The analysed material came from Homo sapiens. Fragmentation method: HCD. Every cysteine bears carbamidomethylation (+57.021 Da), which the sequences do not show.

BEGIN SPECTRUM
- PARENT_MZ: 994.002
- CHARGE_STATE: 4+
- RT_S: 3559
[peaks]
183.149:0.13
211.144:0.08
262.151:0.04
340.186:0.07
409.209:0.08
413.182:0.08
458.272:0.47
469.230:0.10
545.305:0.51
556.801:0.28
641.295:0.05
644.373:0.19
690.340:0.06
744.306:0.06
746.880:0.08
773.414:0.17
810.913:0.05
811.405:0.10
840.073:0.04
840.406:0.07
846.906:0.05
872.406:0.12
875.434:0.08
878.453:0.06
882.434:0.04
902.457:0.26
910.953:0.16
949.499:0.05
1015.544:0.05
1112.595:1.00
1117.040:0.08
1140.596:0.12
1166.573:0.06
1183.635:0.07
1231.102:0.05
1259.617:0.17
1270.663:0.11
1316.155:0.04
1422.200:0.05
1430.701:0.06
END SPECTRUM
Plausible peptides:
1) KFHSGWEPPVDVLQEAPWEVEGLASAPIEEVSPVSR with an M+1 precursor	0.90
Modified residues: none | Chemical formula: C181H271N45O56 | Calculated monoisotopic mass: 3970.9741 Da | Explained intensity: 91% | Protein match: Epidermal growth factor receptor kinase substrate 8-like protein 2 (EPS8L2, Q9H6S3)
Fragment ions: 183.149 int. PI-CO | 211.144 int. PI | 262.151 y2 | 340.186 int. PIE | 409.209 int. PPVD | 413.182 int. WEP | 458.272 y4 | 469.230 int. PIEE | 545.305 y5 | 556.801 y10 2+ | 641.295 int. PWEVE | 644.373 y6 | 690.340 b12 2+ | 746.880 b13 2+ | 773.414 y7 | 810.913 b14 2+ | 840.073 b22 3+ | 840.406 b22 3+ M+1 | 872.406 b7 | 875.434 b15 2+ | 902.457 y8 | 910.953 b16 2+ | 1015.544 y9 | 1112.595 y10 | 1117.040 b19 2+ | 1166.573 b20 2+ | 1183.635 y11 | 1231.102 b21 2+ | 1259.617 b22 2+ | 1270.663 y12 | 1316.155 b23 2+ | 1422.200 b26-NH3 2+ | 1430.701 b26 2+